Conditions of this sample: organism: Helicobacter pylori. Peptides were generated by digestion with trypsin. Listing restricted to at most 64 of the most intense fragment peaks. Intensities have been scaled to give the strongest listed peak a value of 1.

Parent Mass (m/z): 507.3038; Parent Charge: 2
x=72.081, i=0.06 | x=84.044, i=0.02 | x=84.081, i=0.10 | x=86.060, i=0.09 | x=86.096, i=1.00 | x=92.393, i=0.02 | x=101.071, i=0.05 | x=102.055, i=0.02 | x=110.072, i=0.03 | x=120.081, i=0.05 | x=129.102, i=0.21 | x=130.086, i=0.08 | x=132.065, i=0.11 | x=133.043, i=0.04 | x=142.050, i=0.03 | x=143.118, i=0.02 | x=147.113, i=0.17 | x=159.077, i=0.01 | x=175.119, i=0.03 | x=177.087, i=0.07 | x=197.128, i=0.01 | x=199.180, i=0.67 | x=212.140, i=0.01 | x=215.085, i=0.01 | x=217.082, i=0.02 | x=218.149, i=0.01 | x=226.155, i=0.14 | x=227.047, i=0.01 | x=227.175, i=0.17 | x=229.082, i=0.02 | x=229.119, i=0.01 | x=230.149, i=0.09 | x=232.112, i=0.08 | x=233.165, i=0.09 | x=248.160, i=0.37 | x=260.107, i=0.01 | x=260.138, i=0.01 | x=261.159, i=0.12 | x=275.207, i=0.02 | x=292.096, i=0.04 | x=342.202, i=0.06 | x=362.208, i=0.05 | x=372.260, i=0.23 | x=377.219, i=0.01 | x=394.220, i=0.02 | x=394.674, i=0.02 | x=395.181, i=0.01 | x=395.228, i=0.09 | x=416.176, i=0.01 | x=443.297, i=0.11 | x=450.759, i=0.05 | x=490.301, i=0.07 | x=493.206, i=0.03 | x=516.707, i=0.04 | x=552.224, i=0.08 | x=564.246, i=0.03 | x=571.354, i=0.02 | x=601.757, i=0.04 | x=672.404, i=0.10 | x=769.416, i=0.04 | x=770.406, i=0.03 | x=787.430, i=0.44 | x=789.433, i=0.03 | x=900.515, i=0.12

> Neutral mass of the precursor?
It comes to 1012.593 Da, via (m/z − 1.00728) × 2.

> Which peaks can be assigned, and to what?
84.04 immonium Q-NH3, 84.08 immonium K-NH3, 86.10 immonium L/I, 101.07 immonium Q, 129.10 y1-H2O, 130.09 y1-NH3, 147.11 y1, 199.18 a2, 217.08 internal-DT, 226.16 internal-PK, 227.18 b2, 229.12 internal-LD, 275.21 y2, 342.20 b3, 372.26 y3, 394.22 y7²⁺, 416.18 internal-DTQA, 443.30 y4, 450.76 y8²⁺, 571.35 y5, 672.40 y6, 769.42 y7-H2O, 770.41 y7-NH3, 787.43 y7, 900.52 y8

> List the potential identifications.
LLDTQAPKK (confidence 99%)

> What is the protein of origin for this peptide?
DEAD-box ATP-dependent RNA helicase RhpA (rhpA, O25029, Helicobacter pylori), residues 251 to 259.

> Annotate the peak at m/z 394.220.
For m/z 394.220, the assignment is y7²⁺: the last 7 residues (DTQAPKK), charge 2+.

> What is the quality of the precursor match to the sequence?
Taking 507.3031 as the calculated m/z, the error equals +1.3 ppm.

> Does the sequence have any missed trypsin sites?
Cleavage was missed after K8, for a total of 1.